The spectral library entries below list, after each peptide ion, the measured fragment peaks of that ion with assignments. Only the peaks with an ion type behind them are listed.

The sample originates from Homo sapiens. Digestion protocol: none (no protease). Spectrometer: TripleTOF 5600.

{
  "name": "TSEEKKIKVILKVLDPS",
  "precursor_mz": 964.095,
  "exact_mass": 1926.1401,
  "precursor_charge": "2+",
  "mz": [189.0910, 203.1040, 300.1190, 318.1250, 341.2520, 447.1740, 454.3480, 703.3540, 816.4500, 863.0330, 1025.6379, 1043.6050, 1156.6920, 1269.7770, 1397.8879, 1496.9620, 1610.0470, 1725.0350],
  "h": [17, 51, 23, 23, 26, 27, 17, 36, 35, 78, 19, 41, 24, 17, 34, 36, 47, 100],
  "ann": ["b2", "y2", "b3-H2O", "b3", "IKV internal", "b4", "IKVI internal", "b6", "b7", "b15++", "b9-H2O", "b9", "b10", "b11", "b12", "b13", "b14", "b15"]
}
Assignment confidence: 99%

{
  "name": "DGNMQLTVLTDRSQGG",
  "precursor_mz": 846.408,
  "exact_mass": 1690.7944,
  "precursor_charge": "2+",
  "mz": [287.1000, 373.1860, 418.1420, 504.2530, 529.1720, 619.2710, 642.2700, 659.2890, 720.3200, 833.4130, 841.3930, 932.4700, 954.4750, 1033.5210, 1128.6200, 1146.6080, 1256.6560, 1274.6580],
  "h": [100, 16, 21, 33, 17, 17, 33, 21, 35, 79, 24, 25, 19, 56, 17, 41, 17, 21],
  "ann": ["b3", "MQL internal", "b4", "y5", "b5-NH3", "y6", "b6-NH3", "b6", "y7", "y8", "b8-H2O", "y9", "b9-H2O", "y10", "y11-H2O", "y11", "y12-H2O", "y12"]
}
Assignment confidence: 99%

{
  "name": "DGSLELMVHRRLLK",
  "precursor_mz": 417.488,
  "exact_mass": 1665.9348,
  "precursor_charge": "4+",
  "mz": [102.0570, 104.0520, 110.0700, 145.0570, 173.0520, 173.1260, 201.1220, 215.1360, 232.0920, 242.0770, 243.1300, 260.0830, 389.2490, 411.7790, 412.9910, 432.2610, 469.9600, 498.9720, 526.8230, 574.8560, 805.5280, 921.6140, 1052.6650, 1148.7240, 1165.7240, 1276.7760, 1294.7970, 1407.8840, 1551.9170],
  "h": [7, 9, 7, 16, 18, 23, 8, 23, 8, 10, 16, 14, 12, 6, 54, 19, 25, 27, 26, 12, 7, 20, 40, 8, 72, 13, 100, 17, 23],
  "ann": ["E immonium", "M immonium", "H immonium", "a2", "b2", "SL-CO internal", "SL internal", "LE-CO internal", "a3", "b3-H2O", "LE internal", "b3", "y9+++", "y6++", "parent-H2O++++", "y10+++", "y11+++", "y12+++", "y8++", "y9-NH3++", "y6-NH3", "y7", "y8", "y9-NH3", "y9", "y10-H2O", "y10", "y11", "y13"]
}
Assignment confidence: 99%